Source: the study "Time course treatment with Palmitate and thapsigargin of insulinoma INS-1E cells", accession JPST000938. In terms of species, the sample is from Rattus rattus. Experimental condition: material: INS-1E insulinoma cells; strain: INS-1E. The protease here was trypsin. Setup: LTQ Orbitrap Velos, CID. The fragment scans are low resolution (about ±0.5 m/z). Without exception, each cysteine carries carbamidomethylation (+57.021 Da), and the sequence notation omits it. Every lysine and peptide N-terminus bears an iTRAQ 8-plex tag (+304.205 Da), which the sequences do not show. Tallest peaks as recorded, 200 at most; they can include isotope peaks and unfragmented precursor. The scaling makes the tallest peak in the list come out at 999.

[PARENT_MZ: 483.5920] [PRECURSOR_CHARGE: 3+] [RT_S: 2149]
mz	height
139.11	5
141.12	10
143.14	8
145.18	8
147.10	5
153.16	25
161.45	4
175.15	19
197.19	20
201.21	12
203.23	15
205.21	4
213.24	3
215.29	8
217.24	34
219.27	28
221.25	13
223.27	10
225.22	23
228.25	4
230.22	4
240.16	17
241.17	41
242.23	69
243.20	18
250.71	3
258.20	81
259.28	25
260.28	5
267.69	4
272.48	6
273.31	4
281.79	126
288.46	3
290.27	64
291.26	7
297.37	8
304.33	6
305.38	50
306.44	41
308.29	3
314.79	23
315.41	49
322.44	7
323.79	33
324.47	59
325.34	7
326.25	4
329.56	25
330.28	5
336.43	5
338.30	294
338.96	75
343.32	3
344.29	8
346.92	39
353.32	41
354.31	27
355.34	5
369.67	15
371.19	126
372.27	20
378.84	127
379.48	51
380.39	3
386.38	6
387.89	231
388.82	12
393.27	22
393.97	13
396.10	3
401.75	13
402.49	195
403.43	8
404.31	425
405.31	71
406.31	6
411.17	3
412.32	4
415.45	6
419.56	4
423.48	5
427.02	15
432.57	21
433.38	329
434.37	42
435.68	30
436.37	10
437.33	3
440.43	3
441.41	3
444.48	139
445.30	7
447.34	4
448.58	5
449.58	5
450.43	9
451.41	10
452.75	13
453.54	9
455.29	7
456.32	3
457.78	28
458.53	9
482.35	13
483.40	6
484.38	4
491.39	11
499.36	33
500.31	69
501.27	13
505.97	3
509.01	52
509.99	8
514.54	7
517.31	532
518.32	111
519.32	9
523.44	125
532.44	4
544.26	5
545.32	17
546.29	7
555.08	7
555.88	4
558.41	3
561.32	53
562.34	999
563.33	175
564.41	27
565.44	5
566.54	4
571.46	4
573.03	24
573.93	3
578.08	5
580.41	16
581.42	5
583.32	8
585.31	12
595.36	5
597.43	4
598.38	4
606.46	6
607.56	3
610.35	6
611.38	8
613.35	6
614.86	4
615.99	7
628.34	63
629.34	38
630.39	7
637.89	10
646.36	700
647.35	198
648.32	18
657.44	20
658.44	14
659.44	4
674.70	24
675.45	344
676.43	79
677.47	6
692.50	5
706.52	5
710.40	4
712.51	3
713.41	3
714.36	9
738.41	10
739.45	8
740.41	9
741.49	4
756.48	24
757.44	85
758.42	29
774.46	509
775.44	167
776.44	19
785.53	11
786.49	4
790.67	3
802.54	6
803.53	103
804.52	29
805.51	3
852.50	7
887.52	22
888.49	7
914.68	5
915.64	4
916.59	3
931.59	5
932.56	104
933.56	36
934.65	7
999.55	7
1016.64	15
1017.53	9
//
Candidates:
* QELQELNDR: 0.99
Mods: only the fixed ones; Precursor mass error: -2.2 ppm; Share of listed intensity explained: 73%; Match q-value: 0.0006; Precursor neutral mass: 1447.754 Da; Residues whose order the peaks leave open: D8-R9
Peak labels:
290.27,y2
404.31,y3
517.31,y4
646.36,y5
323.79,y5(2+)
774.46,y6
387.89,y6(2+)
887.52,y7
444.48,y7(2+)
509.01,y8(2+)
433.38,b1
562.34,b2
281.79,b2(2+)
675.45,b3
338.30,b3(2+)
803.53,b4
402.49,b4(2+)
932.56,b5
523.44,b6(2+)
499.36,y4-H2O
757.44,y6-NH3
378.84,y6-H2O(2+)
657.44,b3-H2O
434.37,b1 isotope
518.32,y4 isotope
563.33,b2 isotope
647.35,y5 isotope
676.43,b3 isotope
758.42,y6-NH3 isotope
775.44,y6 isotope
804.52,b4 isotope
888.49,y7 isotope
933.56,b5 isotope